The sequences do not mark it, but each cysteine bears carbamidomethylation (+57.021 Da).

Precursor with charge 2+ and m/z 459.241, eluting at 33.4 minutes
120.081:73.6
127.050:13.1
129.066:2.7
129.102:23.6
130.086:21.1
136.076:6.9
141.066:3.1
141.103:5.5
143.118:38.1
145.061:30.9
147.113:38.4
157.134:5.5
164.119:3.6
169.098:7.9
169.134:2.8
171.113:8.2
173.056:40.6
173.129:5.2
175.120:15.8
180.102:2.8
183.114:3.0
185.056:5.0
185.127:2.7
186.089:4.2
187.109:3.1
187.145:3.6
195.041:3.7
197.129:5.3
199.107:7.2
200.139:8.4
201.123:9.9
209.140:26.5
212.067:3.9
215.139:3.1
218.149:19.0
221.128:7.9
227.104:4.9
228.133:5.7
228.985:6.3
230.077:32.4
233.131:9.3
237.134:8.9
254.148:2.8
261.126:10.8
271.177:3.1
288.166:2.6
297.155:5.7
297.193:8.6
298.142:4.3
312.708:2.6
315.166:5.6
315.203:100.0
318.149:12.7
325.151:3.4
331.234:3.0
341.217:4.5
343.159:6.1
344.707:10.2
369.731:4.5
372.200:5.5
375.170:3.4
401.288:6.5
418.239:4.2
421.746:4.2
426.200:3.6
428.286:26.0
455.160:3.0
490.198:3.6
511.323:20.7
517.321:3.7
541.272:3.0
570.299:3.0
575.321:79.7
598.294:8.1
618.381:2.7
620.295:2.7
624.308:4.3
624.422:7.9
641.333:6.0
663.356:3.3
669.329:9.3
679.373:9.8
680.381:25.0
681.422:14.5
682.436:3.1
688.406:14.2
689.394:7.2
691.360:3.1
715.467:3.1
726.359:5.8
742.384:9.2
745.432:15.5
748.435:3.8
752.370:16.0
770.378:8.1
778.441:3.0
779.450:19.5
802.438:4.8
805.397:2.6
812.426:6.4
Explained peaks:
mz,ion
147.113,y1 +K
218.149,y2 +A
315.203,y3 +P
428.286,y4 +L
575.321,y5 +M[Oxidation]
288.166,y5++
688.406,y6 +I
344.707,y6++
745.432,y7 +G
173.056,b2 +DG
230.077,b3 +G
343.159,b4 +I
490.198,b5 +M[Oxidation]
129.102,y1-H2O
130.086,y1-NH3
200.139,y2-H2O
201.123,y2-NH3
297.193,y3-H2O
511.323,y5-CH4SO
312.708,y6-CH4SO++
212.067,b3-H2O
325.151,b4-H2O
426.200,b5-CH4SO
145.061,a2
315.166,a4
141.103,PA-CO internal
143.118,GI-CO internal
169.098,PA internal
171.113,GI internal
228.133,GGI internal
233.131,IM[Oxidation]-CO internal
261.126,IM[Oxidation] internal
318.149,GIM[Oxidation] internal
375.170,GGIM[Oxidation] internal
Putative peptide: DGGIM[Oxidation]LPAK
Chance of being right: 99%
Formula: C39H68N10O13S | Share of listed intensity explained: 57% | Neutral mass: 916.467 Da | Order not fixed by the main ion series: D1-G2

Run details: The sample: organism: Metallosphaera javensis; material: whole cells; treatment: none (host monoculture). The protease here was trypsin. Mass spectrometer: Orbitrap Exploris 480. Fragmentation method: HCD.